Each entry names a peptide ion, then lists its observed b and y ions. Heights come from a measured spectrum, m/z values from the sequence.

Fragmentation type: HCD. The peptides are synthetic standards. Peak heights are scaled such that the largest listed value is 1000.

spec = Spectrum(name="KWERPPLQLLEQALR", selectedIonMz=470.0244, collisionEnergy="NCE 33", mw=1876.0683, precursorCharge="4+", peak_mz=[158.094,175.119,180.124,244.153,288.203,300.666,315.182,345.863,349.193,359.240,397.719,454.261,487.299,518.290,542.330,574.832,600.325,616.341,631.374,695.896,729.425,1035.573,1148.657], y=[40,250,10,10,190,10,10,10,10,400,40,190,450,1000,30,850,50,390,180,80,40,60,20], annotation=["b2^2","y1","y3^2","y4^2","y2","b4^2","b2","b8^3","b5^2","y3","b6^2","b7^2","y4","b8^2","y9^2","b9^2","b4","y5","b10^2","b11^2","y6","b8","b9"])

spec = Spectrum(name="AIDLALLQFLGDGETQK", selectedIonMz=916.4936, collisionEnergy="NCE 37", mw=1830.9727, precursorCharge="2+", peak_mz=[147.113,185.128,275.171,300.155,376.219,413.239,484.277,505.262,562.283,597.361,677.310,710.445,734.332,847.416,994.484,1122.543,1235.627,1348.711,1419.748], y=[60,300,90,1000,220,360,420,60,470,160,230,10,460,180,190,40,100,50,20], annotation=["y1","b2","y2","b3","y3","b4","b5","y4","y5","b6","y6","b7","y7","y8","y9","y10","y11","y12","y13"])

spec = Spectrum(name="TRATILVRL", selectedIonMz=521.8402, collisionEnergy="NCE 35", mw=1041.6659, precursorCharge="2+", peak_mz=[132.102,258.156,288.203,328.708,329.193,387.271,430.241,456.293,471.316,543.325,613.440,656.409,714.487,755.477,785.524], y=[100,240,120,50,50,140,80,690,200,490,240,840,370,460,1000], annotation=["y1","b2","y2","b6^2","b3","y3","b4","b8^2","y8^2","b5","y5","b6","y6","b7","y7"])

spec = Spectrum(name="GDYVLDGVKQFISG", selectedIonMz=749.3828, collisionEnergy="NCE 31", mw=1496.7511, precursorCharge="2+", peak_mz=[163.071,173.056,276.155,336.119,435.187,538.275,548.271,551.282,611.809,663.298,679.377,720.320,819.388,835.467,947.483,950.494,1063.578,1075.542,1162.647,1222.610,1335.694], y=[520,20,40,1000,370,70,130,40,50,60,250,30,210,170,60,210,280,330,50,470,90], annotation=["y2","b2","y3","b3","b4","b10^2","b5","y5","b11^2","b6","y6","b7","b8","y8","b9","y9","y10","b10","y11","b11","b12"])

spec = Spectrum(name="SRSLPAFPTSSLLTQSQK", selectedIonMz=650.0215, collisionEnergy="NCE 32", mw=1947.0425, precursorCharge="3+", peak_mz=[147.113,244.140,271.158,275.171,306.677,331.172,362.203,380.211,428.737,444.257,479.261,490.262,541.309,566.293,591.310,595.325,612.346,704.394,759.415,817.478,856.468,904.510,957.515,991.542,1044.547,1092.589,1131.579,1189.642,1244.663], y=[90,20,40,40,30,10,150,80,110,90,60,90,20,10,320,180,490,330,1000,100,150,110,30,170,10,100,40,100,20], annotation=["y1","b2","b5^2","y2","b6^2","b3","y3","b7^2","b8^2","b4","b9^2","y4","b5","b11^2","y5","y11^2","b6","y6","b7","y7","b8","y8","b9","y9","b10","y10","b11","y11","b12"])

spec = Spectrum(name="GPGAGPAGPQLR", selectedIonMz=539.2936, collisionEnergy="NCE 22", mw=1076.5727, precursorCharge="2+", peak_mz=[155.081,175.119,212.103,283.140,288.203,340.162,369.716,398.227,433.746,437.214,462.257,508.251,510.783,513.314,565.273,570.336,641.373,738.426,795.447,866.484,903.468,923.506], y=[80,60,130,510,20,500,130,130,50,30,90,120,160,120,50,250,60,780,1000,90,50,230], annotation=["b2","y1","b3","b4","y2","b5","y7^2","y8^2","y9^2","b6","y10^2","b7","y11^2","y4","b8","y5","y6","y7","y8","y9","b11","y10"])

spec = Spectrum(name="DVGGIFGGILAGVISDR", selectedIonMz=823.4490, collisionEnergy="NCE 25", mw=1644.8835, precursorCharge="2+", peak_mz=[175.119,215.103,272.124,290.146,329.146,377.178,442.230,490.262,589.298,602.838,646.352,659.380,687.891,703.341,716.401,717.389,765.936,816.425,830.473,929.509,943.557,1000.579,1057.600,1156.636,1204.668,1269.720,1317.753,1374.774,1431.795], y=[50,60,30,50,520,260,560,290,290,110,620,50,50,110,210,490,10,260,630,150,110,420,780,90,1000,50,40,20,50], annotation=["y1","b2","b3","y2","b4","y3","b5","y4","b6","y12^2","y6","y13^2","y14^2","b8","y15^2","y7","y16^2","b9","y8","b10","y9","y10","y11","b13","y12","b14","y13","y14","y15"])

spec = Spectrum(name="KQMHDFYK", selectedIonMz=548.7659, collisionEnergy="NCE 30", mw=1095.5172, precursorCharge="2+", peak_mz=[147.113,310.176,394.181,457.245,572.271,640.287,709.330,840.371,950.419,968.429], y=[750,538,192,558,269,231,250,1000,538,808], annotation=["y1","y2","b6^2","y3","y4","b5","y5","y6","b7","y7"])

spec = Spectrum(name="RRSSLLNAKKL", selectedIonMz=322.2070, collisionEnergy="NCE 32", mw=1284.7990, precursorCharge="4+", peak_mz=[132.102,157.108,200.624,230.168,244.140,260.197,287.190,300.682,343.732,357.224,385.575,388.292,400.242,414.246,449.764,459.329,487.274,513.812,573.372,600.358,686.456,713.442,827.485], y=[50,20,60,50,1000,350,520,900,180,390,30,170,140,480,80,250,50,190,60,110,20,30,20], annotation=["y1","b2^2","b3^2","y4^2","b4^2","y2","y5^2","b5^2","y6^2","b6^2","b10^3","y3","b3","b7^2","b8^2","y4","b4","b9^2","y5","b5","y6","b6","b7"])

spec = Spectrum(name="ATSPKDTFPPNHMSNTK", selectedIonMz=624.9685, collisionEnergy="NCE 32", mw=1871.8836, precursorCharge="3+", peak_mz=[147.113,173.092,248.160,359.171,449.235,464.719,513.245,580.276,586.779,600.299,694.817,701.346,717.335,758.864,807.391,813.372,831.378,848.415,850.907,928.431,1025.483], y=[182,114,23,136,114,114,1000,136,45,45,91,182,205,91,205,45,205,477,114,500,318], annotation=["y1","b2","y2","y6^2","y4","y8^2","y9^2","y5","y10^2","b6","y12^2","b7","y6","y13^2","y14^2","b15^2","y7","b8","y15^2","y8","y9"])

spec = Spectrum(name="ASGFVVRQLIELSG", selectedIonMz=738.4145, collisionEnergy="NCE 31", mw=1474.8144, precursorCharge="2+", peak_mz=[159.076,163.071,216.098,276.155,363.166,405.198,423.235,462.235,479.777,536.319,561.303,600.840,700.898,717.404,845.463,915.526,958.547,1014.594,1071.631,1113.663,1200.674,1313.758], y=[70,420,40,200,160,70,120,120,380,170,30,360,50,90,190,110,490,120,630,110,1000,140], annotation=["b2","y2","b3","y3","b4","y4","b8^2","b5","b9^2","b10^2","b6","b11^2","b13^2","b7","b8","y8","b9","y9","b10","y10","b11","b12"])

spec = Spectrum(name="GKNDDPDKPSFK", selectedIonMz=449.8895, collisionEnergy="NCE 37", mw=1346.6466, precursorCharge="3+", peak_mz=[147.113,186.124,239.637,294.181,300.167,303.684,361.198,381.213,409.724,415.194,467.237,478.266,524.751,530.221,581.772,606.361,721.388,742.300,818.441,870.395,933.468], y=[330,340,70,350,90,20,10,280,420,130,30,1000,20,260,20,220,200,30,170,10,20], annotation=["y1","b2","y4^2","y2","b3","y5^2","y6^2","y3","y7^2","b4","y8^2","y4","y9^2","b5","y10^2","y5","y6","b7","y7","b8","y8"])

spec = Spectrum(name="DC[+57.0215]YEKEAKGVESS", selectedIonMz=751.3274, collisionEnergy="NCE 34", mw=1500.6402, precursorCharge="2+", peak_mz=[106.050,193.082,276.065,322.124,439.128,467.746,478.214,541.235,568.171,590.769,606.309,613.799,655.290,677.346,693.814,696.266,698.806,806.389,825.308,896.345,934.484,1024.440,1063.527,1081.462,1180.530,1226.590,1309.573], y=[130,190,1000,100,220,30,30,130,150,70,150,90,130,140,170,30,80,150,160,180,200,60,110,50,70,60,10], annotation=["y1","y2","b2","y3","b3","y9^2","y5","b9^2","b4","b10^2","y6","y11^2","b11^2","y7","y12^2","b5","b12^2","y8","b6","b7","y9","b8","y10","b9","b10","y11","b11"])